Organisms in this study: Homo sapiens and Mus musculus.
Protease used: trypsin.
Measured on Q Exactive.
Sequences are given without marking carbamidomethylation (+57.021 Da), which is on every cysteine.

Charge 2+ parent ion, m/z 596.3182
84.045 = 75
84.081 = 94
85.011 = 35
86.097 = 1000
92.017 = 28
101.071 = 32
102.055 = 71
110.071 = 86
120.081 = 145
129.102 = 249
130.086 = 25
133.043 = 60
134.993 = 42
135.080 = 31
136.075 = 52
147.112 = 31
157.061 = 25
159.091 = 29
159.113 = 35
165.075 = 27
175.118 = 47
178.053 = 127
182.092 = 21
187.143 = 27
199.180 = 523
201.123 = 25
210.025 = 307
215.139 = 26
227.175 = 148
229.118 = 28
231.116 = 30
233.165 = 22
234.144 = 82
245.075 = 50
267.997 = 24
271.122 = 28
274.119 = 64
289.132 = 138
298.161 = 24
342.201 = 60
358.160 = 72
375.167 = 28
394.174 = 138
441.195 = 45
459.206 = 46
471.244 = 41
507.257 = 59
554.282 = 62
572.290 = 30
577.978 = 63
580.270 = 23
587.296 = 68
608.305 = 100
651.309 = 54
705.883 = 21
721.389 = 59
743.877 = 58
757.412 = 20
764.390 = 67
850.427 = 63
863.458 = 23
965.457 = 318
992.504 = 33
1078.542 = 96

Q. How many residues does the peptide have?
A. It has 10 residues.

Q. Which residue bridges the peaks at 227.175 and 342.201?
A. A gap of 115.026 fits aspartate (D), residue mass 115.027.

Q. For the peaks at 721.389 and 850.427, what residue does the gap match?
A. Difference 129.038, in line with glutamate (E) (residue mass 129.043).

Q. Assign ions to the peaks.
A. 234.14 y2+, 394.17 y3+, 507.26 y4+, 608.31 y5+, 721.39 y6+, 850.43 y7+, 965.46 y8+, 1078.54 y9+, 227.18 b2+, 342.20 b3+, 471.24 b4+, 199.18 a2+, 187.14 LT-CO internal, 201.12 LD-CO internal, 215.14 LT internal, 229.12 LD internal, 245.08 DE internal, 274.12 LC internal, 289.13 CK internal, 358.16 LDE internal, 375.17 TLC internal, 459.21 DELT internal, 84.05 Imm-E-H2O, 84.08 Imm-K-NH3, 86.10 Imm-L/I, 102.06 Imm-E, 133.04 Imm-C(cam)

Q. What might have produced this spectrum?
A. ILDELTLCKS
Reliability: near certain, 99%

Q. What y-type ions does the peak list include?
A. y2, y3, y4, y5, y6, y7, y8 and y9.